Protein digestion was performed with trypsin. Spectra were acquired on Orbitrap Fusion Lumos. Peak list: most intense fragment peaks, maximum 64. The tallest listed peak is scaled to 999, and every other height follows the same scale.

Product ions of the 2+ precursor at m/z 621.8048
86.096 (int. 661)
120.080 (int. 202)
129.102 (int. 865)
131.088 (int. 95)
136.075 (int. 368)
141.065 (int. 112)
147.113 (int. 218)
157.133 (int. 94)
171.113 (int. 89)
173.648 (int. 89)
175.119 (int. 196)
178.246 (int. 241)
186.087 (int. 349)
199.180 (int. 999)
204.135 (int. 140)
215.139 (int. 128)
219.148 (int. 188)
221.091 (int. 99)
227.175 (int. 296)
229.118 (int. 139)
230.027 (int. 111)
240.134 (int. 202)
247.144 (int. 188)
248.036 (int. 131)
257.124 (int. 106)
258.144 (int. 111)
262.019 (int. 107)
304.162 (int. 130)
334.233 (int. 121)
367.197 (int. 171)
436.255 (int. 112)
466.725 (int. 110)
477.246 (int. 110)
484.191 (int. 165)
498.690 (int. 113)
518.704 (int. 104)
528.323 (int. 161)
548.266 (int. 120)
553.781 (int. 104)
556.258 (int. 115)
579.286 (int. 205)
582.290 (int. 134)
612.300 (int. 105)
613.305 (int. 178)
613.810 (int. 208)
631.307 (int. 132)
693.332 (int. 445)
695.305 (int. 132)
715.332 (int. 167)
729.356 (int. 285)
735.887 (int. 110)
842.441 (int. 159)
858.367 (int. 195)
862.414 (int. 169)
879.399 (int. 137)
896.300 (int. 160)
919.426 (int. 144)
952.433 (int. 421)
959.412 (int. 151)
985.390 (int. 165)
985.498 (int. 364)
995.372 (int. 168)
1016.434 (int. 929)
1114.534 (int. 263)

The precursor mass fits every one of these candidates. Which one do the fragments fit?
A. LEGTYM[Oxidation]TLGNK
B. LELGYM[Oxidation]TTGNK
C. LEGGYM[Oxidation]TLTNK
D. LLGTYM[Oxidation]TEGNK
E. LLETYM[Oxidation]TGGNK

The answer is LLGTYM[Oxidation]TEGNK, option D. In terms of matched b and y ions, the counts are 1 for A, 1 for B, 1 for C, 7 for D and 3 for E.

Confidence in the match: high
Fragment matches:
147.11  y1+ +K
548.27  y5+
695.31  y6+ +M[Oxidation]
858.37  y7+ +Y
959.41  y8+ +T
1016.43  y9+ +G
227.18  b2+ +LL
129.10  y1-H2O+
631.31  y6-CH4SO+
952.43  y9-CH4SO+
556.26  y10-H2O++
199.18  a2+
86.10  imm(L/I)
136.08  imm(Y)